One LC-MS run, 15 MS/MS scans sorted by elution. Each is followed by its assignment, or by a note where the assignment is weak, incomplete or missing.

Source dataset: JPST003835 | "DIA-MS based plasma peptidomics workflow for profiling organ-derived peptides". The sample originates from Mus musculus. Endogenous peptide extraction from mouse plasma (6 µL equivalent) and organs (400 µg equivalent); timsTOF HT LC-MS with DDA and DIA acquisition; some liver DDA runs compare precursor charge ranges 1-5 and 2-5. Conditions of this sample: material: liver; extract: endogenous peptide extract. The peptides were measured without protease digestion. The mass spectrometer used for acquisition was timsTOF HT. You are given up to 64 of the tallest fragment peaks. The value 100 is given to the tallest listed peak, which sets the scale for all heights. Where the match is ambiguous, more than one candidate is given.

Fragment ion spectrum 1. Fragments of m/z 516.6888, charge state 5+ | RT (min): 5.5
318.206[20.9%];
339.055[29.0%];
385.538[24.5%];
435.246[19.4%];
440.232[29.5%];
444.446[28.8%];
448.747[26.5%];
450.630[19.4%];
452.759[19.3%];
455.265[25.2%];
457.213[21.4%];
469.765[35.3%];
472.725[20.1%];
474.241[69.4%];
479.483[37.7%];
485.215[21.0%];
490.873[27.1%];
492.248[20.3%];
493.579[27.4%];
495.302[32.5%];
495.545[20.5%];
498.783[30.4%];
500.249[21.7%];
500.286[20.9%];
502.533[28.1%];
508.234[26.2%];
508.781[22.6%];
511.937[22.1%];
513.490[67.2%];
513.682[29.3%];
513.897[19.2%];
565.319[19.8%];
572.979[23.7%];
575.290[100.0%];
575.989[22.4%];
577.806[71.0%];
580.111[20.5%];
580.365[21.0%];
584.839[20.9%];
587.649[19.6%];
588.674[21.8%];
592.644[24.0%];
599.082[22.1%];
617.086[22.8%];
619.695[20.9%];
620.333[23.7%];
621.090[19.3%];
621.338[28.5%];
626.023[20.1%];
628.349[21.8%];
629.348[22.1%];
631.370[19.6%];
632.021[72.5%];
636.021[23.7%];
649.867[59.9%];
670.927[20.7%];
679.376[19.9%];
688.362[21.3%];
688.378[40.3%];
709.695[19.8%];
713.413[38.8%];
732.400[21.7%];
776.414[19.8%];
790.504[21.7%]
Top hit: VAKQRIRMANEKHSKNITQRGN - 60%; something else - 40%
Labelled peaks: 575.29 (y5), 577.81 (y10^2), 474.24 (y4), 688.38 (y6), 713.41 (b12^2), 385.54 (y10^3), 457.21 (y4-NH3), 584.84 (b10^2)

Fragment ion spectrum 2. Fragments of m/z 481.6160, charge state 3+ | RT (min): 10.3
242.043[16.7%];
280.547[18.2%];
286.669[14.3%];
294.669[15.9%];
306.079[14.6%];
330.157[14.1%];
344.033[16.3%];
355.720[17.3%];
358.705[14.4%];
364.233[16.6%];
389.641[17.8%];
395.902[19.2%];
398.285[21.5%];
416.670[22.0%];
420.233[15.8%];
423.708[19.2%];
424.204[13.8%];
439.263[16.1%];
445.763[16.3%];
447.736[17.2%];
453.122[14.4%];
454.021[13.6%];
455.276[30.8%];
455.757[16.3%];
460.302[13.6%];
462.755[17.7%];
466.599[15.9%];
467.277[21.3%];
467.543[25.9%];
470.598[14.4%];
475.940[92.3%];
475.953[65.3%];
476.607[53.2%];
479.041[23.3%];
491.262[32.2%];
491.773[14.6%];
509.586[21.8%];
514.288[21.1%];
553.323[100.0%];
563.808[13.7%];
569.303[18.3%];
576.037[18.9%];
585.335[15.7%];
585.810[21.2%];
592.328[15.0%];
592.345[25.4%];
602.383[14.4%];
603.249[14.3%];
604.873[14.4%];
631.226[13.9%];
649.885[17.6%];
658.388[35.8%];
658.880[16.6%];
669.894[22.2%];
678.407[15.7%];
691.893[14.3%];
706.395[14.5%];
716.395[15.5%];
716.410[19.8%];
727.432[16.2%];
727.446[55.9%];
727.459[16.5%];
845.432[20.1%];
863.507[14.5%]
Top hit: SLRLKEYHRLQ - 99%
Elemental formula: C64H107N21O17 | Monoisotopic mass: 1441.8154 Da | Matched intensity: 30% | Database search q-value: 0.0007 | Residues whose order the peaks leave open: L2-K5, L10-Q11
Labelled peaks: 553.32 (y4), 475.94 (p-NH3^3), 727.45 (b6), 592.35 (b9^2), 669.89 (y10-NH3^2), 514.29 (b8^2), 845.43 (y6), 355.72 (b6-NH3^2), 364.23 (b6^2), 445.76 (b7^2), 678.41 (y10^2), 716.40 (y5), 358.71 (y5^2)

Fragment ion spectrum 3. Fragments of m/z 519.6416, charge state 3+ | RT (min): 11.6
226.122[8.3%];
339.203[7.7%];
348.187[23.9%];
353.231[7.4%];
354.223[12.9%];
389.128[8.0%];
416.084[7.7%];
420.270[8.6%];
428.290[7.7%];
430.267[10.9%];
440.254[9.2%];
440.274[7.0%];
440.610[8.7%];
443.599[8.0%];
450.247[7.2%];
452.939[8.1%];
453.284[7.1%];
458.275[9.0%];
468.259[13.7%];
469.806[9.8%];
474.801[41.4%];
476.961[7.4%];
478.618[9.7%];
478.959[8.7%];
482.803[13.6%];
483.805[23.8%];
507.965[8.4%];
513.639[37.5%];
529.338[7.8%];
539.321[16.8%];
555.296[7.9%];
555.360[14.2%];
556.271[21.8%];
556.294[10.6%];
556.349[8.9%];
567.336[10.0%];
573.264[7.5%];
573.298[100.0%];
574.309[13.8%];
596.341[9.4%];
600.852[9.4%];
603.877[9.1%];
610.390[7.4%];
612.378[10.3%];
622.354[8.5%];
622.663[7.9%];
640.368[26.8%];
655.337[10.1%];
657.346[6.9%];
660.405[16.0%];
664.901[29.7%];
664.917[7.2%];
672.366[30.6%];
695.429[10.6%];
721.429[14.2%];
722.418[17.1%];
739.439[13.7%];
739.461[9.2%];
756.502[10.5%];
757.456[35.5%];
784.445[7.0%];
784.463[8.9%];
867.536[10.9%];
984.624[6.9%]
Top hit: EVKTVTVKVPQKNS - 90%
Elemental formula: C68H121N19O22 | Monoisotopic mass: 1555.8934 Da | Matched intensity: 53% | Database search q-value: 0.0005 | Residues whose order the peaks leave open: E1-V2, T4-V7, P10-Q11, K12-S14
Labelled peaks: 573.30 (y5), 513.64 (p-H2O^3), 757.46 (b7), 672.37 (y6), 664.90 (y12^2), 640.37 (b6-H2O), 348.19 (y3), 483.81 (b9-H2O^2), 556.27 (y5-NH3), 539.32 (b5-H2O), 660.41 (b12-H2O^2), 468.26 (internal PQKN), 739.44 (b7-H2O), 430.27 (internal KTVT), 867.54 (b8-H2O), 655.34 (y6-NH3), 600.85 (y11^2), 440.25 (b4-H2O), 555.30 (y5-H2O), 339.20 (b3-H2O), 428.29 (internal VKTV), 453.28 (internal KVPQ), 984.62 (b9)

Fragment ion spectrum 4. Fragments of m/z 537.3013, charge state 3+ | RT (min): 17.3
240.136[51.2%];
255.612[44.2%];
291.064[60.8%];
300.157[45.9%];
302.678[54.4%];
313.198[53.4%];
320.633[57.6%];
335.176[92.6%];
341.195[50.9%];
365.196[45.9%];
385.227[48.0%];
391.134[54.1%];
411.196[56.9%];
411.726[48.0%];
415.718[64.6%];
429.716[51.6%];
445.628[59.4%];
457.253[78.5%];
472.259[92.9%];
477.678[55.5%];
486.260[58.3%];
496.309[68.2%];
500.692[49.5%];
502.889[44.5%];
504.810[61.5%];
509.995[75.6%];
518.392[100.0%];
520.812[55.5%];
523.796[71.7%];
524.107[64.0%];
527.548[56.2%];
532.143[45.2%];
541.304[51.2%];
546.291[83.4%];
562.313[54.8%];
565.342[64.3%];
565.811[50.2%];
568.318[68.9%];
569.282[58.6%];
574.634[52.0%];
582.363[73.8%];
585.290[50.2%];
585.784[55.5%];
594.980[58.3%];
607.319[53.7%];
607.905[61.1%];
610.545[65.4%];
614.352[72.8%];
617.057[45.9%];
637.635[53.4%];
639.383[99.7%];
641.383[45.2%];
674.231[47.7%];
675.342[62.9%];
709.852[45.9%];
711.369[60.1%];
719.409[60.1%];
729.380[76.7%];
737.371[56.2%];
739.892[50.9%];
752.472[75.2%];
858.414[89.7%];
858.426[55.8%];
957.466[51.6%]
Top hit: KKEVEDELGPKPQL - 90%
Elemental formula: C71H120N18O24 | Monoisotopic mass: 1608.8723 Da | Matched intensity: 21% | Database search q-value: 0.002 | Residues whose order the peaks leave open: K1-E5, P10-Q13
Labelled peaks: 639.38 (y6), 729.38 (b6), 752.47 (y7), 582.36 (y5), 614.35 (b5), 565.34 (y5-NH3), 711.37 (b6-H2O), 486.26 (b8^2), 858.43 (b7), 429.72 (b7^2), 739.89 (b13^2), 300.16 (internal ELG), 365.20 (b6^2)

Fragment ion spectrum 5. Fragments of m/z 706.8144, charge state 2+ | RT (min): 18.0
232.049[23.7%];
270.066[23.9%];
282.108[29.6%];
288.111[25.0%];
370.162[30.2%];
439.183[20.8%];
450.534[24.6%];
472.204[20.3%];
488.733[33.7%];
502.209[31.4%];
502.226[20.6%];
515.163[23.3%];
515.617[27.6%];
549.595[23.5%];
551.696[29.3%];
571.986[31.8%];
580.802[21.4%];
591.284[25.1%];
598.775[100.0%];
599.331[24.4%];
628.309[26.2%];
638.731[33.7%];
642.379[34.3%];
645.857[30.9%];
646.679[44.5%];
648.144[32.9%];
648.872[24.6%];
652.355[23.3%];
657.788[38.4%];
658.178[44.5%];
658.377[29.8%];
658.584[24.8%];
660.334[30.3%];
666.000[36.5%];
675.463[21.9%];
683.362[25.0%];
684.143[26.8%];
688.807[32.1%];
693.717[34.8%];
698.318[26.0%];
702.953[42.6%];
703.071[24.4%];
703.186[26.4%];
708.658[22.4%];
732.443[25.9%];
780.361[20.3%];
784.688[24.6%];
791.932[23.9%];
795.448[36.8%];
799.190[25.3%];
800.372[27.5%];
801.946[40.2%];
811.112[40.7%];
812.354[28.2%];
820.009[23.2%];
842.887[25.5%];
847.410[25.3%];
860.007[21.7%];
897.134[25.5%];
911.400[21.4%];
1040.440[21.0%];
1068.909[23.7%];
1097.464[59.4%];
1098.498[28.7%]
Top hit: SEVGEVDLEHDPS - 90%
Elemental formula: C58H89N15O26 | Monoisotopic mass: 1411.6103 Da | Matched intensity: 12% | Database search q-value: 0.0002 | Residues whose order the peaks leave open: S1-E2, V6-S13
Labelled peaks: 598.78 (y11^2), 1097.46 (y10), 502.21 (b5), 911.40 (y8), 1040.44 (y9)

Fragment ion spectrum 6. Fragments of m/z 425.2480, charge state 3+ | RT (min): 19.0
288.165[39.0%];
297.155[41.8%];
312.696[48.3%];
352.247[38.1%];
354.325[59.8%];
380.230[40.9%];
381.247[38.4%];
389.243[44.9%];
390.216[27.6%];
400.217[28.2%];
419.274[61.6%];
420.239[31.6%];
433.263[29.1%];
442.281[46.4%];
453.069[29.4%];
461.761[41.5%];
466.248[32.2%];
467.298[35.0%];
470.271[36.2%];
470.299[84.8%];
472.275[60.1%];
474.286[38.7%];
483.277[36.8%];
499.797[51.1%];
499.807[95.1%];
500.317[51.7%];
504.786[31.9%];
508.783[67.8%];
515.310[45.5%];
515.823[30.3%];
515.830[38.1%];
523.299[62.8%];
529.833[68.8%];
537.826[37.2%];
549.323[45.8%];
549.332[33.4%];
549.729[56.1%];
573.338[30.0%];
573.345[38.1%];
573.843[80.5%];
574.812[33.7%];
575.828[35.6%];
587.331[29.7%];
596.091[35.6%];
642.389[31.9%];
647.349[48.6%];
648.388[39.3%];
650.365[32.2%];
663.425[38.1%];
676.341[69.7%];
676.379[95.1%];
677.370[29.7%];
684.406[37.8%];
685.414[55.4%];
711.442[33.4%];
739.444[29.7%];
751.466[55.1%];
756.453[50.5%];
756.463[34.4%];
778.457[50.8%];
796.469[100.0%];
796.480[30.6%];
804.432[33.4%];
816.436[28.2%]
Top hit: GAFGGKASKPGLLA - 90%
Elemental formula: C58H96N16O16 | Monoisotopic mass: 1272.7190 Da | Matched intensity: 15% | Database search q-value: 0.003 | Residues whose order the peaks leave open: G1-A2, G4-K6, P10-A14
Labelled peaks: 499.81 (y11^2), 470.30 (y5), 676.34 (b8), 685.41 (y7), 756.46 (y8), 804.43 (b9), 573.34 (y12^2), 739.44 (y8-NH3)

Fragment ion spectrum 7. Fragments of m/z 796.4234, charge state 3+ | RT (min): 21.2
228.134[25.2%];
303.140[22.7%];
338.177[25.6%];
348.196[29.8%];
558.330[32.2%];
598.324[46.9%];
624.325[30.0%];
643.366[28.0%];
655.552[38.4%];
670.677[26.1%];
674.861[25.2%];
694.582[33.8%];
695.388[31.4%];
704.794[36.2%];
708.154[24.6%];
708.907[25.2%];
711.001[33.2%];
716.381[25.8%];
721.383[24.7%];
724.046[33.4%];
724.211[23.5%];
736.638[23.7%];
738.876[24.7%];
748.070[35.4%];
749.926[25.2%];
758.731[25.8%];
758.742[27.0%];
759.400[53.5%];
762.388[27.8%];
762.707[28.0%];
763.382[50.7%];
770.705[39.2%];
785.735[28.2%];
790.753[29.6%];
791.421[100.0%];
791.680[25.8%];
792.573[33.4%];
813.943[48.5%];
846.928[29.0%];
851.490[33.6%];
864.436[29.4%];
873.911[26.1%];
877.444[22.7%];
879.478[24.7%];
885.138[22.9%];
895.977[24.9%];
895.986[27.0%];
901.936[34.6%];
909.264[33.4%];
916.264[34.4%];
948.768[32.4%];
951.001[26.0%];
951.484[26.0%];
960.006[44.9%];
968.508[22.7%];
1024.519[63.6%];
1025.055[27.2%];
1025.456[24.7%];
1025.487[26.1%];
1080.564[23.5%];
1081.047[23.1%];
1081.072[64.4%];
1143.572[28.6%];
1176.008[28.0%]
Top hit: LNLQEYQSKKLMSEHGVRVQ - 90%
Elemental formula: C103H171N31O32S | Monoisotopic mass: 2386.2427 Da | Matched intensity: 25% | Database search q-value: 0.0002 | Residues whose order the peaks leave open: L1-N2, L3-Q4, S8-E14, G16-Q20
Labelled peaks: 1024.52 (y9-H2O), 813.94 (y14^2), 598.32 (b5), 960.01 (y16^2), 558.33 (y5), 695.39 (y6), 348.20 (y6^2), 790.75 (p-NH3^3), 846.93 (b14^2), 1025.49 (y9-NH3), 951.00 (y16-H2O^2), 951.48 (y16-NH3^2), 228.13 (b2), 749.93 (y13^2), 1080.56 (y18^2)

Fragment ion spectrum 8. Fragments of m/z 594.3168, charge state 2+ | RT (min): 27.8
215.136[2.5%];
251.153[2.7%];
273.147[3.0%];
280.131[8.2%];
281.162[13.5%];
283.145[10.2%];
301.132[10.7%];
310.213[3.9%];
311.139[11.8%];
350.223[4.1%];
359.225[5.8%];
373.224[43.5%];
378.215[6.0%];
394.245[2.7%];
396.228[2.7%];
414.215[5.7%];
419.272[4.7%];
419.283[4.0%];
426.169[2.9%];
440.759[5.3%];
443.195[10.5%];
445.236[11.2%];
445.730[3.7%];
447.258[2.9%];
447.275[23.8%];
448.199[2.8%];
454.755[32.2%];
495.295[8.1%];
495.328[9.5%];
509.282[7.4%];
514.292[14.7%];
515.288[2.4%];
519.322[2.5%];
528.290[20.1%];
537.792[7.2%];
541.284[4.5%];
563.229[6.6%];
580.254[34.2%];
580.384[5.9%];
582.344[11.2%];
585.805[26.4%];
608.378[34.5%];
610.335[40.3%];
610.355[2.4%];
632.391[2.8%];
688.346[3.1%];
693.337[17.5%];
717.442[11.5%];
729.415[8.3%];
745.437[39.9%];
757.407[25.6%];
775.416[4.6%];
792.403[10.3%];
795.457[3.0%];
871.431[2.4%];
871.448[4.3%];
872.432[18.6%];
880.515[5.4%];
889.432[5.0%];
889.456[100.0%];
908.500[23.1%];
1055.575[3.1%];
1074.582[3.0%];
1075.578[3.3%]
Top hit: GAPAVVLHGETH - 90%
Elemental formula: C52H82N16O16 | Monoisotopic mass: 1186.6095 Da | Matched intensity: 33% | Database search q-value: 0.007 | Residues whose order the peaks leave open: G1-V5, G9-H12
Labelled peaks: 373.22 (b8^2), 745.44 (b8), 608.38 (b7), 580.25 (y5), 585.81 (p-NH3^2), 693.34 (y6), 717.44 (a8), 443.20 (y4), 792.40 (y7), 495.30 (b6), 378.22 (b5-H2O), 580.38 (a7), 350.22 (internal VLH), 396.23 (b5)

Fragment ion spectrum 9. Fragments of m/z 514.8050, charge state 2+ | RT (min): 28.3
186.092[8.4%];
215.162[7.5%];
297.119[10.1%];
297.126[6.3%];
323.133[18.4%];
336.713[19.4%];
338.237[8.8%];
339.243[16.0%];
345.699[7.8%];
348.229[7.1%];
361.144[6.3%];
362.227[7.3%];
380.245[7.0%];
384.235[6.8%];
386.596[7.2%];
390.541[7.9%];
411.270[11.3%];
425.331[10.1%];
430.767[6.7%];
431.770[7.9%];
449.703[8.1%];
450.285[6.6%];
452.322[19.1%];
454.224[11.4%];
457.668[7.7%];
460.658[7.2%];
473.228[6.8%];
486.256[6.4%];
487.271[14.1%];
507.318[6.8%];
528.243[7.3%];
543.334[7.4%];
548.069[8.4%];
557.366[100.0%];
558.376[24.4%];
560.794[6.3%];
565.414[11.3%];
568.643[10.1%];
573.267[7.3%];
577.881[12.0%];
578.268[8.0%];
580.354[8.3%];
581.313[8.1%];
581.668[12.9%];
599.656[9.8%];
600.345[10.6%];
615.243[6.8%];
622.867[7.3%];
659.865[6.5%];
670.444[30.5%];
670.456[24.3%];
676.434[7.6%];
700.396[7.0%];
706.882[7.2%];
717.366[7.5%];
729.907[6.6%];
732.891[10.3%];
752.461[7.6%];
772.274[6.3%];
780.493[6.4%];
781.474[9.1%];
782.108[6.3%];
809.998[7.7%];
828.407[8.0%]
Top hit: ETQIPLKLS - 90%
Elemental formula: C46H81N11O15 | Monoisotopic mass: 1027.5914 Da | Matched intensity: 26% | Residues whose order the peaks leave open: T2-Q3, P5-S9
Labelled peaks: 557.37 (y5), 670.44 (y6), 452.32 (internal IPLK), 454.22 (b4-H2O), 781.47 (y7-NH3), 450.29 (y8^2), 780.49 (y7-H2O)

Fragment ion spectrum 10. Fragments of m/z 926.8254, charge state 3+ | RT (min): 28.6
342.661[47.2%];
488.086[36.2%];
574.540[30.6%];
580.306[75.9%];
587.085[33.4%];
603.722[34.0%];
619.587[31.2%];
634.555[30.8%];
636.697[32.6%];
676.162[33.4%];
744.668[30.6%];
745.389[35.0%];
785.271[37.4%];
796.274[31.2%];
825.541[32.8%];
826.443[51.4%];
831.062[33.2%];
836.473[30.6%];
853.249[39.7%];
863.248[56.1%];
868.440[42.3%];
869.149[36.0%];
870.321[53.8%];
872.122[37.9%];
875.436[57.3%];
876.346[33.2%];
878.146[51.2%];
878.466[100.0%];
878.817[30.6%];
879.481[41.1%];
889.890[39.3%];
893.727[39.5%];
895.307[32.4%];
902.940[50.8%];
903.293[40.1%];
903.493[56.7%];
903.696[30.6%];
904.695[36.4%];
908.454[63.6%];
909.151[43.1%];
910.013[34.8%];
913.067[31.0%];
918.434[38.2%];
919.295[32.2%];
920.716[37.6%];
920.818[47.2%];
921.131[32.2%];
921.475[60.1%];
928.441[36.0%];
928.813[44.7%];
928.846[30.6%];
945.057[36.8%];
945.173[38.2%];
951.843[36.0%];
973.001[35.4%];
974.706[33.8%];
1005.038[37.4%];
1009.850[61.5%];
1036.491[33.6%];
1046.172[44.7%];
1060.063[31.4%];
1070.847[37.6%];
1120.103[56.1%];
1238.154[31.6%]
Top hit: [Gln->pyro-Glu]-QKEATTEQQLRELFEKQKFKSAQ - 60%; something else - 40%
Labelled peaks: 580.31 (y5), 920.82 (p-H2O^3), 921.13 (p-NH3^3), 1060.06 (y17-H2O^2), 836.47 (y7)

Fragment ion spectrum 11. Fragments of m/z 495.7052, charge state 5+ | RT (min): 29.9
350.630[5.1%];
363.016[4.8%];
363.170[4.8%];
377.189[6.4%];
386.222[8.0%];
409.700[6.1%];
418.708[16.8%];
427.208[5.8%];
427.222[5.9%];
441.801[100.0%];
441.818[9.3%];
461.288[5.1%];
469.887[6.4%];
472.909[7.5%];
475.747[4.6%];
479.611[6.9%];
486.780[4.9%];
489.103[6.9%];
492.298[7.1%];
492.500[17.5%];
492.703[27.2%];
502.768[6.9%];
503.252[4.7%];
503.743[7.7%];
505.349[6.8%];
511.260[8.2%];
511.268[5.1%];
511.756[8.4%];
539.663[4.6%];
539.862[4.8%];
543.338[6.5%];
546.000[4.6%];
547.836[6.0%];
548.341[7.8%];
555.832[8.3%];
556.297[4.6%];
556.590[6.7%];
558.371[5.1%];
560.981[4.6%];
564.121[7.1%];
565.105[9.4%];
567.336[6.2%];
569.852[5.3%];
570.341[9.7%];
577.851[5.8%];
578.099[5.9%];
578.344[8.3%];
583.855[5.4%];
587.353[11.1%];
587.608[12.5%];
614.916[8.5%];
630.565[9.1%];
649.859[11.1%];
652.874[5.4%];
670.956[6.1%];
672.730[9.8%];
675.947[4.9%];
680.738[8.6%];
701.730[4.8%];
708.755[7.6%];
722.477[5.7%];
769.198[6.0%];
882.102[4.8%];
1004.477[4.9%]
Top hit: KASHSRADPALIKKILERKLSL - 60%; something else - 40%
Labelled peaks: 492.70 (p-NH3^5 2nd isotope), 492.50 (p-NH3^5 isotope), 418.71 (b8-NH3^2), 511.26 (b5), 492.30 (p-NH3^5), 670.96 (y11^2), 427.22 (b8^2), 1004.48 (b10-NH3), 475.75 (b9^2), 539.66 (b15^3)

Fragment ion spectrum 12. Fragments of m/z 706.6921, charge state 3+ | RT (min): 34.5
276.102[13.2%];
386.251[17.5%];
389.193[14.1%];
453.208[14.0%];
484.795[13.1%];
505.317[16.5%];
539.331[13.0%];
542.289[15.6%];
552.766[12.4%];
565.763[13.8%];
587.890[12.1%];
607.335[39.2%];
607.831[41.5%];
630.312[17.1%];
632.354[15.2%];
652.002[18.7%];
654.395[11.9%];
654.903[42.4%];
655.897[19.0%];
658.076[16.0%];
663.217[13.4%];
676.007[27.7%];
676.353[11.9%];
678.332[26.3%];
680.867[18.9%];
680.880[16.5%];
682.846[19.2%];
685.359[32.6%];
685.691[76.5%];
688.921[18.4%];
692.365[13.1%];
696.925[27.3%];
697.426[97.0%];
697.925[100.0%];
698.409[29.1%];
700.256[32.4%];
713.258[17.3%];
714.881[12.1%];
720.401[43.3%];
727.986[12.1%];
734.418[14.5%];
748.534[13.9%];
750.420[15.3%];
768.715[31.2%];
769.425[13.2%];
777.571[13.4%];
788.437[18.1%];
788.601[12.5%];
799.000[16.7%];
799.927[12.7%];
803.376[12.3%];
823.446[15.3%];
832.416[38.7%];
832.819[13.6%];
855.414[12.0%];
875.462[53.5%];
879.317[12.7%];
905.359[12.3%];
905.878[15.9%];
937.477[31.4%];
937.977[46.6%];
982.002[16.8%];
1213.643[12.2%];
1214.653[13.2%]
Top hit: M[Oxidation]QIMTHFPGAISDKIYIH - 95%
Elemental formula: C96H148N24O26S2 | Monoisotopic mass: 2117.0438 Da | Matched intensity: 26% | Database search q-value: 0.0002 | Residues whose order the peaks leave open: M1-Q2, T5-H6, P8-A10, D13-I17
Labelled peaks: 685.69 (p-CH4SO^3 isotope), 875.46 (y7), 607.83 (y11^2 isotope), 607.34 (y11^2), 685.36 (p-CH4SO^3), 680.87 (y12^2), 788.44 (y6), 982.00 (b17^2), 389.19 (b3), 453.21 (b7^2), 565.76 (b10^2), 276.10 (b2), 1214.65 (y11 isotope), 799.93 (y14^2), 1213.64 (y11)

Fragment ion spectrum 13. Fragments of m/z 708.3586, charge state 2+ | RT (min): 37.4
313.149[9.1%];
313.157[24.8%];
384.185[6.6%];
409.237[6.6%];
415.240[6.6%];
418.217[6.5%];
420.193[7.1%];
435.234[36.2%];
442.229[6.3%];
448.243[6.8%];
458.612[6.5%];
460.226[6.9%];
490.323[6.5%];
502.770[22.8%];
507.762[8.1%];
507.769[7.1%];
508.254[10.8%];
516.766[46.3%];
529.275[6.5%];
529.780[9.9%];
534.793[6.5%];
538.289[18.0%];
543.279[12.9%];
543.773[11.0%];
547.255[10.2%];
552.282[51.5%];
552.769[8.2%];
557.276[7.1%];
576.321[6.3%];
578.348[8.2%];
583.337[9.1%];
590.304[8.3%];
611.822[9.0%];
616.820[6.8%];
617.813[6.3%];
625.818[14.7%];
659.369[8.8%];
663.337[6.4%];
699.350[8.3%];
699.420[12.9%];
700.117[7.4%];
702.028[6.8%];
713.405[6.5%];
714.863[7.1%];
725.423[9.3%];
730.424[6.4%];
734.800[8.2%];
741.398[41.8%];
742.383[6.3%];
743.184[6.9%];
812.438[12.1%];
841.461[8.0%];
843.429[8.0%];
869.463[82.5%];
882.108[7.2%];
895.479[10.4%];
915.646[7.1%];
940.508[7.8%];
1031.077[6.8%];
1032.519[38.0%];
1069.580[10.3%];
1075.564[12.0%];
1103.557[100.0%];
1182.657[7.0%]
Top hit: GSGQARALQYAFF - 99%
Elemental formula: C65H94N18O18 | Monoisotopic mass: 1414.6993 Da | Matched intensity: 60% | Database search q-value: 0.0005 | Residues whose order the peaks leave open: G1-R6, A7-L8
Labelled peaks: 1103.56 (b11), 869.46 (b9), 552.28 (b11^2), 516.77 (b10^2), 741.40 (b8), 1032.52 (b10), 435.23 (b9^2), 313.16 (y2), 625.82 (b12^2), 543.28 (b11-H2O^2), 1075.56 (a11), 543.77 (b11-NH3^2), 508.25 (b10-NH3^2), 547.26 (y4), 699.35 (p-H2O^2), 507.76 (b10-H2O^2), 841.46 (a9), 557.28 (b6), 616.82 (b12-H2O^2), 384.19 (y3), 713.41 (a8)

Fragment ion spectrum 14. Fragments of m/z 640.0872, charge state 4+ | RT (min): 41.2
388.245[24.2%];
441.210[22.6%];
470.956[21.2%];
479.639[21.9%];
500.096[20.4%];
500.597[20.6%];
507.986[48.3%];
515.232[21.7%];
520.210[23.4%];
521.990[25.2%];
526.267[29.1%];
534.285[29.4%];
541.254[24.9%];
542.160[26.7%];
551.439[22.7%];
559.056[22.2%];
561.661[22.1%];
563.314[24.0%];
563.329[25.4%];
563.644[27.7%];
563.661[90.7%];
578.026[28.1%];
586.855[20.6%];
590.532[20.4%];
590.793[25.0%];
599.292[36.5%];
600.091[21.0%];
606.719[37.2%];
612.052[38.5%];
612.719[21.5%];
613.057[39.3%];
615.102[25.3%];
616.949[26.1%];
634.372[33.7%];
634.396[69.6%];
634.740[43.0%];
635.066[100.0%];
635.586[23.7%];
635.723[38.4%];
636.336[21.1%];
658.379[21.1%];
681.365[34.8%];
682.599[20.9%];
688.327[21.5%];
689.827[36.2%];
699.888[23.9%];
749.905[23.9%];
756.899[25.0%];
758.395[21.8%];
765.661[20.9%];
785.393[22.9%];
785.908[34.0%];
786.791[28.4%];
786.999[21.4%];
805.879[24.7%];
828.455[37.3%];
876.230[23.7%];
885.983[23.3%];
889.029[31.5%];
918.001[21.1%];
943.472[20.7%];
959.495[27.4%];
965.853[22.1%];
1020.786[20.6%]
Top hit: WLRMQIMTHFPGAISDKIYIH - 60%; something else - 40%
Labelled peaks: 828.46 (b6), 526.27 (y18^4), 959.50 (b7), 590.79 (b9-NH3^2), 635.59 (p-H2O^4), 785.39 (b13^2)

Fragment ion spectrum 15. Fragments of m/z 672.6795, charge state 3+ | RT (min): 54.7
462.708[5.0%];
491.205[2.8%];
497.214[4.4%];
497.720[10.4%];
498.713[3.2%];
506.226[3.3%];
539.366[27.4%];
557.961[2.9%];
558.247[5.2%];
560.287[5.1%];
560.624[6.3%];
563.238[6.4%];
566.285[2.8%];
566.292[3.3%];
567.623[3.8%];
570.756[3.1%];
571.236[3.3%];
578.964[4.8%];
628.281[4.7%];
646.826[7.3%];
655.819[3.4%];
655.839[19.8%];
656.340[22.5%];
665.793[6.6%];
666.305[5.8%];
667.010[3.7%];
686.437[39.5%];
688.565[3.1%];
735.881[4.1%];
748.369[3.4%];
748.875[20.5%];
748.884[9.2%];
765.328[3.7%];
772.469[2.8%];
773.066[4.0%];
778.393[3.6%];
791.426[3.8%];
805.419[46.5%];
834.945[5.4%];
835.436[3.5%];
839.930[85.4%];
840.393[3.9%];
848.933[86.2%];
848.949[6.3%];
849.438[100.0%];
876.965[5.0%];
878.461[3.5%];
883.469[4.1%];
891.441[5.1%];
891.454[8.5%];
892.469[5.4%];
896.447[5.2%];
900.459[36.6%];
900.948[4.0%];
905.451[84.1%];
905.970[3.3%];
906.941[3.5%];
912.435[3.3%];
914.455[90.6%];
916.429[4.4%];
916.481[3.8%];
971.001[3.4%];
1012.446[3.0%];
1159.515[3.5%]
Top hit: GRLLVFPMDGSHWLSMLG - 90%
Elemental formula: C92H142N24O23S2 | Monoisotopic mass: 2015.0121 Da | Matched intensity: 72% | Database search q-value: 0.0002 | Residues whose order the peaks leave open: G1-V5, P7-H12
Labelled peaks: 849.44 (b15^2 isotope), 914.46 (b16^2), 848.93 (b15^2), 839.93 (b15-H2O^2), 905.45 (b16-H2O^2), 805.42 (b14^2), 686.44 (b6), 539.37 (b5), 656.34 (b12^2 isotope), 748.88 (b13^2), 655.84 (b12^2), 646.83 (b12-H2O^2), 665.79 (y12^2), 667.01 (p-NH3^3), 971.00 (b17^2), 912.44 (y8-H2O)